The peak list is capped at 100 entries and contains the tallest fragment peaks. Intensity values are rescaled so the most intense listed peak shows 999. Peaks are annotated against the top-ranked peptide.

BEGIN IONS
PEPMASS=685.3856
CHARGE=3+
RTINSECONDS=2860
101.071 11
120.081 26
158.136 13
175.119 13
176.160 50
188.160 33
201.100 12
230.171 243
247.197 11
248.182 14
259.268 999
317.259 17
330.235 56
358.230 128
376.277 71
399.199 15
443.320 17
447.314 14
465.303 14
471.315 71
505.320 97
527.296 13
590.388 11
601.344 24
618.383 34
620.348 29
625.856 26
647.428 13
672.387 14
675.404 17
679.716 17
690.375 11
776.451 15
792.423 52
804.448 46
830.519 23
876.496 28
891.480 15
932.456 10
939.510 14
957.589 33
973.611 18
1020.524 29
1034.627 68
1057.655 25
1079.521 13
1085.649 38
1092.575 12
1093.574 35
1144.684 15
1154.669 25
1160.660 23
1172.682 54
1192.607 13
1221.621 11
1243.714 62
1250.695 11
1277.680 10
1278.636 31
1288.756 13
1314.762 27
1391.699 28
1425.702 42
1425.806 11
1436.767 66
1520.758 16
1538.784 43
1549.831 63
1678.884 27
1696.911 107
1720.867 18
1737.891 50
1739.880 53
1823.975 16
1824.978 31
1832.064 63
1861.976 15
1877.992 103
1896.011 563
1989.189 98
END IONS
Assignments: y1 376.28, y2 505.32, y3 620.35, y5 1034.63, y7 1250.70, y7^2 625.86, y8^2 690.38, y9 1436.77, y10^2 792.42, y11 1696.91, b1 358.23, b2 471.32, b3 618.38, b4 675.40, b5 804.45, b6 891.48, b7 1020.52, b10 1549.83, b11 1678.88, a1 330.24, a2 443.32, a3 590.39, a5 776.45, precursor-17^3 679.72, immonium Q 101.07, immonium F 120.08, whole tag 230.17
Peptide call: [+229.1629]-QLFGESEGK[+229.1629]DEK[+229.1629] [99%]
Formula: C82[13C]12H151N18[15N]3O29
Share of listed intensity explained: 32%
Cleavages seen: 10 of 11
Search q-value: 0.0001
Observed mass: 2053.135 Da
Likely co-fragmented peptide: [+229.1629]-K[+229.1629]QNQQSAGQQGQFGTEFASETDAQQVR (5+, m/z 686.15): y1 175.12, y5 601.34, b4 957.59, b5 1085.65, b6 1172.68, b7 1243.71

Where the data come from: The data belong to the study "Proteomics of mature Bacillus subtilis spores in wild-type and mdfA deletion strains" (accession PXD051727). Source organism: Bacillus subtilis PY79. Recorded for this sample: strain: PY79; material: mature spores; extract: high pH reversed-phase peptide fraction; fraction: 3. Protease: trypsin. Instrument for these spectra: Orbitrap Fusion.